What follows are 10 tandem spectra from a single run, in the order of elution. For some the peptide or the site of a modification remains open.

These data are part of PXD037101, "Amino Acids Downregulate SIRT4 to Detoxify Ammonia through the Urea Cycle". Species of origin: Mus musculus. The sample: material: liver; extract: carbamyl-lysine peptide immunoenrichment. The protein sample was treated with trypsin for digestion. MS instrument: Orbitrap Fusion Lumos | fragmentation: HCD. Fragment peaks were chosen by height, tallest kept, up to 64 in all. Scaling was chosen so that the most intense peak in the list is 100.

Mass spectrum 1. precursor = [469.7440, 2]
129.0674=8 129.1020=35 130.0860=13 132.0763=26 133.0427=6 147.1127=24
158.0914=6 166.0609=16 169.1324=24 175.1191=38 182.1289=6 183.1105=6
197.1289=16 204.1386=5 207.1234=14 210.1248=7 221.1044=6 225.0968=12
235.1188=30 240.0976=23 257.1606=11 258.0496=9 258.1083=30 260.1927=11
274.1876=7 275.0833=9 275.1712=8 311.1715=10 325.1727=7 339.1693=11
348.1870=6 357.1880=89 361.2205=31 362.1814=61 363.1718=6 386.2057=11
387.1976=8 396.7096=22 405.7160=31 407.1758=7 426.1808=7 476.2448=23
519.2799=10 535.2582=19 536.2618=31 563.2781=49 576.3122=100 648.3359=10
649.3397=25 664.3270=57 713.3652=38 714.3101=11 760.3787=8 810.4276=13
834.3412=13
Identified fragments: y1 175.1191 | y2 274.1876 | y3 361.2205 | y5 519.2799 | y6 576.3122 | y7 713.3652 | y7++ 357.1880 | y8 810.4276 | y8++ 405.7160 | b2 129.0674 | b4 363.1718 | y1-NH3 158.0914 | y2-NH3 257.1606 | y7-H2O++ 348.1870 | y8-H2O++ 396.7096
Top candidate: GAPHGSASVR [99%]
Elemental formula: C38H63N15O13
Intensity explained: 37%
Protein's organism: Mus musculus

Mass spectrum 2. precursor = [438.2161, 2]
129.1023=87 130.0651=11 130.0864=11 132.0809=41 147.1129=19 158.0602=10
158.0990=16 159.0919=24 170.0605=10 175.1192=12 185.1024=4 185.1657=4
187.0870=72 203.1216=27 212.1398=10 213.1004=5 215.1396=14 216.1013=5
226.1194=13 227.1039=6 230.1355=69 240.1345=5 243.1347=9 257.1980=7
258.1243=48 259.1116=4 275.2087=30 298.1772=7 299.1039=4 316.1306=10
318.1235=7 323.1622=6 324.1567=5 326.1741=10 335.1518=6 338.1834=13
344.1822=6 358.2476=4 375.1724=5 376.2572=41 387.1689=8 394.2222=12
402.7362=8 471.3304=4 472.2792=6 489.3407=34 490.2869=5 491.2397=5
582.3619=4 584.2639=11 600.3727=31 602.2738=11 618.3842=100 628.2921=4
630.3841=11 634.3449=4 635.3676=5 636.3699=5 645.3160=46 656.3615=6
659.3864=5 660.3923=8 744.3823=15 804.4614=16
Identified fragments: y1 175.1192 | y2 335.1518 | y4 491.2397 | y6 645.3160 | y6++ 323.1622 | y7 744.3823 | y2-NH3 318.1235 | y6-NH3 628.2921 | a2 203.1216
Top candidate: MVAT[Dehydrated]GVC[Carbamidomethyl]R [40%]

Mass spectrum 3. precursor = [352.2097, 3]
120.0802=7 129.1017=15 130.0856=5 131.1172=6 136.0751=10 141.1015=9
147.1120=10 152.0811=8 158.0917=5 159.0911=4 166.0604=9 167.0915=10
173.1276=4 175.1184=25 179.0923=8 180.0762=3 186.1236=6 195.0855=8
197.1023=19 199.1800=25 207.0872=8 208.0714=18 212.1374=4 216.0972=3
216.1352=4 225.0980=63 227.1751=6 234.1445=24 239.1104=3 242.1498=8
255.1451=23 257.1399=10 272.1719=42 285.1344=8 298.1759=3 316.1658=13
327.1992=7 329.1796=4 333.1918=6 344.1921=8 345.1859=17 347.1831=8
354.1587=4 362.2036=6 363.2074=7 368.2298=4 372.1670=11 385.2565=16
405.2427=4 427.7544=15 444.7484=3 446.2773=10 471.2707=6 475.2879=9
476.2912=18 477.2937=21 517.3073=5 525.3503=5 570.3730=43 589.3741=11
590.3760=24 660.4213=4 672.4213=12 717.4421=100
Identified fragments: y1 175.1184 | y2 272.1719 | y3 385.2565 | y4 570.3730 | y5 717.4421 | y6++ 427.7544 | y7++ 471.2707 | y1-NH3 158.0917 | y2-NH3 255.1451 | y3-NH3 368.2298 | a2 173.1276 | internal SHF-H2O 354.1587 | internal SHF 372.1670 | internal FK[Carbamidomethyl]I 446.2773 | immonium F 120.0802
Top candidate: ISHFK[Carbamidomethyl]IPR [90%]
Elemental formula: C49H79N15O11
Intensity explained: 38%
Protein's organism: Mus musculus

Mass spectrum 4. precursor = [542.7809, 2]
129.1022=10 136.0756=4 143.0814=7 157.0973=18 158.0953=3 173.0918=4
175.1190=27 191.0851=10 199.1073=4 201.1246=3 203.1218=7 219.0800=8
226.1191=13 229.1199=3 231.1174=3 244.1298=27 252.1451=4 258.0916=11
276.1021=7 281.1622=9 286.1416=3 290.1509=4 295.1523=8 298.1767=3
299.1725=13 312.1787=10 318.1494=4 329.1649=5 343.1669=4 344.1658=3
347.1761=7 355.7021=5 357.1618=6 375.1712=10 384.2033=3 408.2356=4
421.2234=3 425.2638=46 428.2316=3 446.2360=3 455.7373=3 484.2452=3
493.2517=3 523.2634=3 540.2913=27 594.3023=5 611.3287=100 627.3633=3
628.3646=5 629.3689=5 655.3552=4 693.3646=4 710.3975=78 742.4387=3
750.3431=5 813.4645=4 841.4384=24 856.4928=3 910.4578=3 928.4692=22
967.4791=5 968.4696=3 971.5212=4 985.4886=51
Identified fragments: y1 175.1190 | y2 312.1787 | y3 425.2638 | y4 540.2913 | y5 611.3287 | y6 710.3975 | y6++ 355.7021 | y7 841.4384 | y7++ 421.2234 | y8 928.4692 | y9 985.4886 | y9++ 493.2517 | b2 157.0973 | b3 244.1298 | b4 375.1712 | y1-NH3 158.0953 | y2-NH3 295.1523 | y3-NH3 408.2356 | y4-NH3 523.2634 | y5-NH3 594.3023 | y6-NH3 693.3646 | y8-H2O++ 455.7373 | y9-H2O 967.4791 | y9-NH3 968.4696 | y9-H2O++ 484.2452 | b3-H2O 226.1191 | b4-H2O 357.1618 | a2 129.1022 | a4 347.1761 | internal SM-CO 191.0851 | internal DI-CO 201.1246 | internal MV-CO 203.1218 | internal SM 219.0800 | internal DI 229.1199 | internal MV 231.1174 | internal GSM-H2O 258.0916 | internal GSM 276.1021 | internal VAD 286.1416 | internal SMV 318.1494
Top candidate: VGSMVADIHR [99%]
Elemental formula: C45H77N15O14S
Intensity explained: 84%
Protein's organism: Mus musculus

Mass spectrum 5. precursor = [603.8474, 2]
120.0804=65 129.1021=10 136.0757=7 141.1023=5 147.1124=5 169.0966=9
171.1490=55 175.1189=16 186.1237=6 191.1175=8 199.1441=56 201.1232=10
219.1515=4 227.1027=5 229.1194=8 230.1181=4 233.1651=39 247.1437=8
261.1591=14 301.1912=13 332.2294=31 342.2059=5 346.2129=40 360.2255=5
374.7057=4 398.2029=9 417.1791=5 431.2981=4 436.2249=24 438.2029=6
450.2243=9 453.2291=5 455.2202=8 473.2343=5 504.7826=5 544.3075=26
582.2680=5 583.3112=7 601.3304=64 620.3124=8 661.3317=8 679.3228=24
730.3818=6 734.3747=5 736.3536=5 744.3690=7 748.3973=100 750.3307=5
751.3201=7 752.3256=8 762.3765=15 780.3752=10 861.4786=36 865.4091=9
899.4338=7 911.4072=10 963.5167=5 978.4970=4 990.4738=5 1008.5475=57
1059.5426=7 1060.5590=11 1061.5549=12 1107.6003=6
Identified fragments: y1 147.1124 | y2 332.2294 | y4 544.3075 | y5 601.3304 | y6 748.3973 | y6++ 374.7057 | y7 861.4786 | y8 1008.5475 | y8++ 504.7826 | b2 199.1441 | b3 346.2129 | y1-H2O 129.1021 | y5-H2O 583.3112 | y6-H2O 730.3818 | a2 171.1490 | internal FI-CO 233.1651 | internal VF 247.1437 | internal FI 261.1591 | internal VFI 360.2255 | internal PDK[Carbamidomethyl] 398.2029 | internal FGPD 417.1791 | immonium F 120.0804
Top candidate: VVFIFGPDK[Carbamidomethyl]K [75%]

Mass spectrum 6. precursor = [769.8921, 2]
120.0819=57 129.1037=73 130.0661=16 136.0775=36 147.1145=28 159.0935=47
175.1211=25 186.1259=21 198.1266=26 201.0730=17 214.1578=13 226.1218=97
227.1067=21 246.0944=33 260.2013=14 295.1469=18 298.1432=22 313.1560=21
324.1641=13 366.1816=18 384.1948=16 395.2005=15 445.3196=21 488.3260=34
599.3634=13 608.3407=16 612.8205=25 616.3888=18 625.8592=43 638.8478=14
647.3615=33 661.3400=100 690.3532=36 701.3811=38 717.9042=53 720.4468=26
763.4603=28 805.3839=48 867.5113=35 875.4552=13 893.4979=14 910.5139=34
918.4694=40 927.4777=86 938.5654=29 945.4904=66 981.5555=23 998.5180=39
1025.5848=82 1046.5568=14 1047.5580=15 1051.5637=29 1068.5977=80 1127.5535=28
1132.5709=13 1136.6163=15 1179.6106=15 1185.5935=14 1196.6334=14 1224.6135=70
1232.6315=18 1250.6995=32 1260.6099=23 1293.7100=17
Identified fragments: y1 147.1145 | y2 260.2013 | y4 488.3260 | y5 616.3888 | y6 763.4603 | y7 910.5139 | y8 981.5555 | y9 1068.5977 | y11 1293.7100 | y11++ 647.3615 | b2 246.0944 | y1-H2O 129.1037 | y5-NH3 599.3634 | y7-NH3 893.4979 | y9-NH3 1051.5637 | y10-NH3 1179.6106 | y11-NH3++ 638.8478 | internal PQS-H2O 295.1469 | internal PQS 313.1560 | internal PQSA 384.1948 | immonium F 120.0819
Top candidate: MNPQSAFFQGK[Carbamyl]LK [85%]
Elemental formula: C69H107N19O19S
Intensity explained: 30%
Protein's organism: Mus musculus

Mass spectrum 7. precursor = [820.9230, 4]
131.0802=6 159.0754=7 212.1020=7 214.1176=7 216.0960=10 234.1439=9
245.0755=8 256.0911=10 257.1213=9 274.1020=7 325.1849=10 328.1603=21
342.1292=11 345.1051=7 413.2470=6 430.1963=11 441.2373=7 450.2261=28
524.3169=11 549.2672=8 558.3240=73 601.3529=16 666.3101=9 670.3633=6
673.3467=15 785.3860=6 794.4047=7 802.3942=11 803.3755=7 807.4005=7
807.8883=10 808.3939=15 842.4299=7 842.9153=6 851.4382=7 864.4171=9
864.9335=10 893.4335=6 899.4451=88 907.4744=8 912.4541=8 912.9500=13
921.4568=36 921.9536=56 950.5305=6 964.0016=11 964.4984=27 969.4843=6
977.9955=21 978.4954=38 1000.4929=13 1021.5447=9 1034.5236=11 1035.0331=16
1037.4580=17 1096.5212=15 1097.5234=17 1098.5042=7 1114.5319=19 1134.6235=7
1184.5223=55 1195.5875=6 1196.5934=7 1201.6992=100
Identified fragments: y2 234.1439 | y5 558.3240 | y6 673.3467 | y7 802.3942 | y8 899.4451 | y8++ 450.2261 | y9 1000.4929 | y10 1114.5319 | y25+++ 907.4744 | b2 159.0754 | b3 274.1020 | b15++ 807.8883 | b16++ 864.4171 | b18++ 921.4568 | b19++ 977.9955 | b20++ 1034.5236 | y10-H2O 1096.5212 | y10-NH3 1097.5234 | y11-H2O 1195.5875 | b3-H2O 256.0911 | b18-H2O++ 912.4541 | b18-NH3++ 912.9500 | b19-NH3++ 969.4843 | a2 131.0802 | internal PN 212.1020 | internal VN 214.1176 | internal NT 216.0960 | internal DE 245.0755 | internal PNL 325.1849 | internal PED 342.1292 | internal PEDPNL 666.3101 | b15++ M+1 808.3939 | b18++ M+1 921.9536 | b19++ M+1 978.4954 | b20++ M+1 1035.0331 | y11-H2O M+1 1196.5934
Top candidate: ASDETGFIAVHK[Carbamidomethyl]ATEIGGILVNTPEDPNLSK [60%] / ASDETGFIAVH[Carbamidomethyl]KATEIGGILVNTPEDPNLSK [10%]
The site of the modification is ambiguous.

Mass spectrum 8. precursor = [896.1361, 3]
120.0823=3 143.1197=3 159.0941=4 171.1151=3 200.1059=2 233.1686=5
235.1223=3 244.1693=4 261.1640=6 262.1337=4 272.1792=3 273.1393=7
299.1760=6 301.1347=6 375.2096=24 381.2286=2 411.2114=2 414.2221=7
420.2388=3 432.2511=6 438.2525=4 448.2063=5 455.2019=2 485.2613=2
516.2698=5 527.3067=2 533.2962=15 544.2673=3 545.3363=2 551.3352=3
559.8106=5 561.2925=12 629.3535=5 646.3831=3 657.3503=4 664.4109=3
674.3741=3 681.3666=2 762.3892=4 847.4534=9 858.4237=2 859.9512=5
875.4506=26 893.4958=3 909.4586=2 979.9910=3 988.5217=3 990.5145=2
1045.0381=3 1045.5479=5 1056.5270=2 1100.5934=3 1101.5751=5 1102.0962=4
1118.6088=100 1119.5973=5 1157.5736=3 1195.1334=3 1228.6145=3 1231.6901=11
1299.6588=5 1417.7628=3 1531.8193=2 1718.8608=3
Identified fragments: y4 432.2511 | y5 545.3363 | y7 762.3892 | y8 909.4586 | y9 1056.5270 | y10 1157.5736 | y11 1228.6145 | y12 1299.6588 | y15 1718.8608 | y15++ 859.9512 | y18++ 1045.0381 | y19++ 1101.5751 | b2 171.1151 | b3 299.1760 | b4 485.2613 | y17-NH3++ 979.9910 | a2 143.1197 | immonium F 120.0823 | immonium W 159.0941 | y18++ M+1 1045.5479
Top candidate: VAQWLIQEPHK[Carbamidomethyl]AATFFGC[Carbamidomethyl]IGIDK [65%] / VAQWLIQEPH[Carbamidomethyl]KAATFFGC[Carbamidomethyl]IGIDK [10%]
The site of the modification is ambiguous.

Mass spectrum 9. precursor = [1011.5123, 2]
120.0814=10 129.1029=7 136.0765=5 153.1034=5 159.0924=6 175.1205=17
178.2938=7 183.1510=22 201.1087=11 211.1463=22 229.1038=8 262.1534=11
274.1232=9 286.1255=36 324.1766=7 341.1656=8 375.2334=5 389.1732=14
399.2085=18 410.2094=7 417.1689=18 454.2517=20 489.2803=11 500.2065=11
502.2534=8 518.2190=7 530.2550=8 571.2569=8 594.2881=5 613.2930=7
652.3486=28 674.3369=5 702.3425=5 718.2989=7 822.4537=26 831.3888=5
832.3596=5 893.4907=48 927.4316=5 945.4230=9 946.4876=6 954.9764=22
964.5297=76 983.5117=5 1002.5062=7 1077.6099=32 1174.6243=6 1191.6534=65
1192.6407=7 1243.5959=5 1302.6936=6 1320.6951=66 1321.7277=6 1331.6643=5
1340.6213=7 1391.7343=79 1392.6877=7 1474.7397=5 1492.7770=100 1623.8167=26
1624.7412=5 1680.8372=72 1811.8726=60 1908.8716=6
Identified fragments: y1 175.1205 | y2 262.1534 | y3 375.2334 | y4 489.2803 | y5 652.3486 | y6 822.4537 | y7 893.4907 | y8 964.5297 | y9 1077.6099 | y10 1191.6534 | y11 1320.6951 | y12 1391.7343 | y13 1492.7770 | y14 1623.8167 | y15 1680.8372 | y16 1811.8726 | y17++ 954.9764 | b2 211.1463 | b4 399.2085 | b5 530.2550 | b7 702.3425 | b8 831.3888 | b9 945.4230 | y10-NH3 1174.6243 | y11-H2O 1302.6936 | b3-H2O 324.1766 | b6-H2O 613.2930 | a2 183.1510 | a5 502.2534 | a7 674.3369 | parent-H2O++ 1002.5062 | internal PM-CO 201.1087 | internal PM 229.1038 | internal PMG 286.1255 | immonium Y 136.0765
Top candidate: LPMGMTAENLAAK[Acetyl]YNISR [90%]
Elemental formula: C87H144N24O27S2
Intensity explained: 81%
Protein's organism: Mus musculus

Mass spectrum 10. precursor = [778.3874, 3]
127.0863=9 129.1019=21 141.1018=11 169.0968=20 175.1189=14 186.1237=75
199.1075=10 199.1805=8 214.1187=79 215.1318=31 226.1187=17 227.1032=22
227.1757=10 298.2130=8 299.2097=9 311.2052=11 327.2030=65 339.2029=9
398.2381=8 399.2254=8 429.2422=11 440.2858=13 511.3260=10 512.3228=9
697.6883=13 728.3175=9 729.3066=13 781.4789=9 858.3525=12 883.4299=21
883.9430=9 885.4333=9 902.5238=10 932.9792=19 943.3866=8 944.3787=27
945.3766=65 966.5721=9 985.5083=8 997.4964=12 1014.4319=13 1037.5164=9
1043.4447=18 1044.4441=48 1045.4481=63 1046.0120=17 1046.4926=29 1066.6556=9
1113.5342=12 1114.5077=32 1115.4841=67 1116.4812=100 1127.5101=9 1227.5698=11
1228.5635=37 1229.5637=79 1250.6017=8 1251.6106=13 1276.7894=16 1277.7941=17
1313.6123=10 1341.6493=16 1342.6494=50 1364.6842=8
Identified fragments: y1 175.1189 | y7 885.4333 | y9 1113.5342 | y10 1250.6017 | y15++ 883.4299 | y16++ 932.9792 | y17++ 997.4964 | y18++ 1046.0120 | y18-NH3++ 1037.5164
Top candidate: ELPEVTN[Deamidated]SVLHEVNSWVSHR [75%]